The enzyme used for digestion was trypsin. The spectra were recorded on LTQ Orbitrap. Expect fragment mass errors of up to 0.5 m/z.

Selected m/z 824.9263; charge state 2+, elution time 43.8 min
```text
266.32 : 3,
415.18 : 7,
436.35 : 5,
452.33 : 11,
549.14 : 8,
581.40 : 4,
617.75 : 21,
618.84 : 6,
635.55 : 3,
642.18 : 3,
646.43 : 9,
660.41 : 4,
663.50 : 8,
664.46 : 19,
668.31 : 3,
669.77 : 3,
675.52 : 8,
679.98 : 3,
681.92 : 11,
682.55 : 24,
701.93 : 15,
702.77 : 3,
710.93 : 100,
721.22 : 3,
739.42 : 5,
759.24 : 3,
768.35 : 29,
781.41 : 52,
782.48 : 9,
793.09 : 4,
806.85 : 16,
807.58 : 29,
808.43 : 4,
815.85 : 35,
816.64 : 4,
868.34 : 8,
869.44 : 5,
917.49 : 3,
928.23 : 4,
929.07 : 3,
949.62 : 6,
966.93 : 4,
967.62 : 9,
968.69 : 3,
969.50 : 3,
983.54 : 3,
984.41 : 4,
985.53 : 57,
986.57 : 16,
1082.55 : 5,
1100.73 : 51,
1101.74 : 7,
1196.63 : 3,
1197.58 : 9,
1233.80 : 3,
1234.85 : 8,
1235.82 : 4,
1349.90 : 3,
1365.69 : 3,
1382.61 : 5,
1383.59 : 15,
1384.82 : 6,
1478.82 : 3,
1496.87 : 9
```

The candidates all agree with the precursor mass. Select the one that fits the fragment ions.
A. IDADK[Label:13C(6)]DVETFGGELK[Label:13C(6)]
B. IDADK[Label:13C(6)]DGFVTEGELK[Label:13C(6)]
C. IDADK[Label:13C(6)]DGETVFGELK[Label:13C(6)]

B fits best.

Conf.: secure
Assigned peaks: 710.93 y13++; 985.53 y9; 781.41 y7; 1100.73 y10; 815.85 precursor-H2O++; 768.35 y14++; 682.55 y6; 617.75 y11++; 664.46 b6; 986.57 y9 iso1; 1383.59 b13; 701.93 y13-H2O++; 452.33 y4; 1496.87 b14; 967.62 b9; 782.48 y7 iso1; 646.43 b6-H2O; 1197.58 b11; 1234.85 y11; 868.34 b8; 675.52 y12++; 1101.74 y10 iso1; 415.18 b4; 949.62 b9-H2O; 869.44 b8 iso1; 1082.55 y10-H2O; 581.40 y5; 1235.82 y11 iso1; 721.22 b7; 1365.69 b13-H2O; 266.32 y2; 1478.82 b14-H2O; 1349.90 y12